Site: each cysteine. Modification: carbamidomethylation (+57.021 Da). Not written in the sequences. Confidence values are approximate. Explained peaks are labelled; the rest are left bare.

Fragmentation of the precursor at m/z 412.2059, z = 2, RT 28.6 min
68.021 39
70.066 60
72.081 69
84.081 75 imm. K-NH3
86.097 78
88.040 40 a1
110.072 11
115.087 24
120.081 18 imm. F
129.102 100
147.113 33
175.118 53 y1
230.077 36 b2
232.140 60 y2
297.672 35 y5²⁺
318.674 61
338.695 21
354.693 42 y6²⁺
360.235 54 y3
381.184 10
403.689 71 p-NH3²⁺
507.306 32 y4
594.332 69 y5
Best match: DNSFKGR
Reliability: very strong, 99%
Modified residues: none
Molecular formula: C34H54N12O12
Calculated mass: 822.3984 Da
Error: -1.4 ppm
Intensity explained: 54%
Species: Pseudomonas putida
Precursor neutral mass: 822.397 Da

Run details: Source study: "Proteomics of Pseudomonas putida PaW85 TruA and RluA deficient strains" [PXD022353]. The sample analysed here came from Pseudomonas putida KT2440. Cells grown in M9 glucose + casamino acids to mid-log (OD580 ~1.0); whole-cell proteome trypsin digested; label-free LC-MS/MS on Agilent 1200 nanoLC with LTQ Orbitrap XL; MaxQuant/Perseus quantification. Sample details: strain: PaW85 (KT2440 isogenic); material: whole cells; genotype: rluA deletion; medium: M9 glucose + casamino acids; time: mid-log phase. Enzyme used for proteolysis: trypsin. Analysis was carried out on LTQ Orbitrap XL.